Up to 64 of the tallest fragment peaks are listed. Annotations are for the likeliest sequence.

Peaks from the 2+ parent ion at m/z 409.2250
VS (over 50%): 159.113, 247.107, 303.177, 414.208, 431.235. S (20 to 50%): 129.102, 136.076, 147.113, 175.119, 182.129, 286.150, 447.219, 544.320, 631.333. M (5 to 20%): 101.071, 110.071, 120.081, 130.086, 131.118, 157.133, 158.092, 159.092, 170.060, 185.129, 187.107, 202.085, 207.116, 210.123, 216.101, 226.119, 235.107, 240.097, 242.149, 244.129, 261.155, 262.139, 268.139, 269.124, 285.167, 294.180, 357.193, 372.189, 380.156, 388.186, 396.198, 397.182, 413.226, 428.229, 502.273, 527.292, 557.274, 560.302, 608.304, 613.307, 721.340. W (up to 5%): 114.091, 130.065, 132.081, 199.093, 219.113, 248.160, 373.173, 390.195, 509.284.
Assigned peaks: y1 at 147.113 | y2 at 262.139 | y3 at 390.195 | y4 at 447.219 | y5 at 560.302 | y6 at 631.333 | b2 at 187.107 | y1-H2O at 129.102 | y1-NH3 at 130.086 | y2-H2O at 244.129 | y3-H2O at 372.189 | y3-NH3 at 373.173 | y7-NH3++ at 357.193 | a2 at 159.113 | int. ALG at 242.149 | immonium Q at 101.071
Sequence: SVALGQDK
Assignment confidence: confident
Mods: none
Error: +1.6 ppm
Explained intensity: 28%
Bonds covered: 6 of 7
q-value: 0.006
Observed mass: 816.435 Da
Order not shown by the fragments: S1-V2

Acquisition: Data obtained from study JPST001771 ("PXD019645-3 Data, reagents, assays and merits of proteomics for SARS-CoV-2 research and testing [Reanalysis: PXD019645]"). The sample: material: cells. The sample was digested using trypsin. Acquisition instrument: Orbitrap Fusion Lumos.